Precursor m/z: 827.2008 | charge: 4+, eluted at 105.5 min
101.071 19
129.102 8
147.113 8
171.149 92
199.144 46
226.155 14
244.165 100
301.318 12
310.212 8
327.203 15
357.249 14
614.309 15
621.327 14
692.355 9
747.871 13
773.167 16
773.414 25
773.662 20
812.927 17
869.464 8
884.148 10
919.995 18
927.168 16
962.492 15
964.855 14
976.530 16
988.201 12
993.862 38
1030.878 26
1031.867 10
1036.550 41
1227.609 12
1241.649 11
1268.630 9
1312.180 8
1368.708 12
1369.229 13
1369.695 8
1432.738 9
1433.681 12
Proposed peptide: VVQSLEQTAREILTLLQGVHQGTGFQDIPK
Probability: 0.99
Calculated mass: 3304.7779 Da; From protein: Translin (Tsn, Q62348); Position in protein: 27-56; Neutral mass: 3304.774 Da; Order not fixed by the main ion series: Q7-E11, L16-Q17, G18-V19, H20-Q21, G22-D27
Interpreted peaks: 101.071 (immonium Q); 129.102 (y1-H2O); 147.113 (y1); 171.149 (a2); 199.144 (b2); 226.155 (y2-H2O); 244.165 (y2); 327.203 (b3); 357.249 (y3); 614.309 (y11(2+)); 621.327 (b11(2+)); 692.355 (y13(2+)); 747.871 (y14-NH3(2+)); 812.927 (y15(2+)); 869.464 (y16(2+)); 884.148 (y24(3+)); 919.995 (y17(2+)); 927.168 (y25(3+)); 962.492 (y9); 964.855 (y26(3+)); 976.530 (y18(2+)); 993.862 (y27(3+)); 1036.550 (y28(3+)); 1227.609 (y11); 1241.649 (b11)

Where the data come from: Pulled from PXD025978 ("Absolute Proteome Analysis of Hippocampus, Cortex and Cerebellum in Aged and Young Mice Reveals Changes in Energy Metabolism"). organism=Mus musculus. Recorded for this sample: strain: C57BL/10J; extract: SDS lysate, MED FASP LysC and trypsin digest. The proteins were cleaved with trypsin. MS instrument: Q Exactive HF | fragmentation: HCD.